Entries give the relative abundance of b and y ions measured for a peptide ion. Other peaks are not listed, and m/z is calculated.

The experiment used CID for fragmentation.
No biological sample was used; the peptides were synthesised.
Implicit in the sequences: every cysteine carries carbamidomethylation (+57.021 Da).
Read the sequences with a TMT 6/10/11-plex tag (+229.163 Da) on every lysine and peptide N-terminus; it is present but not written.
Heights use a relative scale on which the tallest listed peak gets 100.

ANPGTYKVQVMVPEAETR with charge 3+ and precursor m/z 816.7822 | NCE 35
<pre>
* 276.167 ... 19% y2
* 301.207 ... 16% b1
* 405.209 ... 3% y3
* 415.250 ... 19% b2
* 476.246 ... 16% y4
* 512.303 ... 3% b3
* 516.263 ... 3% y9(2+)
* 569.324 ... 10% b4
* 580.292 ... 10% y10(2+)
* 595.850 ... 23% b7(2+)
* 605.289 ... 6% y5
* 645.385 ... 29% b8(2+)
* 670.372 ... 13% b5
* 702.342 ... 52% y6
* 709.414 ... 68% b9(2+)
* 758.948 ... 29% b10(2+)
* 801.410 ... 55% y7
* 808.456 ... 29% y12(2+)
* 824.468 ... 52% b11(2+)
* 833.435 ... 13% b6
* 874.003 ... 100% b12(2+)
* 889.987 ... 10% y13(2+)
* 922.529 ... 10% b13(2+)
* 932.451 ... 26% y8
* 940.511 ... 13% y14(2+)
* 969.022 ... 23% y15(2+)
* 987.050 ... 39% b14(2+)
* 1017.548 ... 45% y16(2+)
* 1022.569 ... 6% b15(2+)
* 1031.519 ... 23% y9
* 1074.570 ... 35% y17(2+)
* 1087.090 ... 39% b16(2+)
* 1137.614 ... 32% b17(2+)
* 1159.578 ... 16% y10
* 1190.693 ... 3% b7
* 1258.646 ... 10% y11
* 1289.762 ... 6% b8
* 1746.998 ... 3% b12
</pre>

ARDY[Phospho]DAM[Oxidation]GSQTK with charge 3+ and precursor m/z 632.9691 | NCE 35
<pre>
* 229.158 ... 2% b2(2+)
* 286.671 ... 11% b3(2+)
* 303.195 ... 1% y3(2+)
* 346.711 ... 1% y4(2+)
* 375.221 ... 2% y5(2+)
* 376.276 ... 37% y1
* 408.186 ... 4% b4(2+)
* 448.739 ... 4% y6(2+)
* 457.308 ... 2% b2
* 465.700 ... 65% b5(2+)
* 477.323 ... 30% y2
* 484.258 ... 4% y7(2+)
* 501.218 ... 16% b6(2+)
* 572.335 ... 10% b3
* 574.736 ... 30% b7(2+)
* 603.247 ... 22% b8(2+)
* 605.382 ... 100% y3
* 646.763 ... 6% b9(2+)
* 663.286 ... 1% y9(2+)
* 692.414 ... 8% y4
* 710.792 ... 13% b10(2+)
* 720.799 ... 6% y10(2+)
* 749.435 ... 16% y5
* 761.316 ... 7% b11(2+)
* 798.850 ... 4% y11(2+)
* 815.365 ... 3% b4
* 896.471 ... 2% y6
* 930.392 ... 3% b5
* 967.508 ... 11% y7
* 1001.429 ... 5% b6
* 1148.464 ... 2% b7
* 1205.486 ... 1% b8
* 1325.565 ... 1% y9
</pre>

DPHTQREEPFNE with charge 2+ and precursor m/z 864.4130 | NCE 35
<pre>
* 262.103 ... 1% y2
* 345.197 ... 65% b1
* 482.762 ... 1% b6(2+)
* 506.225 ... 8% y4
* 524.738 ... 1% y8(2+)
* 547.283 ... 5% b7(2+)
* 579.309 ... 5% b3
* 611.804 ... 26% b8(2+)
* 635.267 ... 2% y5
* 643.792 ... 2% y10(2+)
* 660.331 ... 3% b9(2+)
* 680.357 ... 1% b4
* 692.318 ... 10% y11(2+)
* 733.865 ... 10% b10(2+)
* 764.310 ... 1% y6
* 790.886 ... 32% b11(2+)
* 808.415 ... 6% b5
* 920.411 ... 3% y7
* 964.516 ... 1% b6
* 1048.469 ... 4% y8
* 1093.559 ... 2% b7
* 1149.517 ... 7% y9
* 1222.601 ... 13% b8
* 1286.576 ... 2% y10
* 1383.629 ... 100% y11
</pre>

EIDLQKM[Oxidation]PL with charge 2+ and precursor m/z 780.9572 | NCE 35
<pre>
* 359.213 ... 8% b1
* 472.297 ... 8% b2
* 587.324 ... 46% b3
* 593.366 ... 28% b6(2+)
* 666.883 ... 65% b7(2+)
* 700.408 ... 11% b4
* 715.410 ... 100% b8(2+)
* 733.448 ... 6% y4
* 828.466 ... 7% b5
* 861.507 ... 3% y5
* 974.591 ... 22% y6
* 1089.618 ... 6% y7
* 1185.724 ... 4% b6
* 1202.702 ... 4% y8
* 1332.760 ... 3% b7
</pre>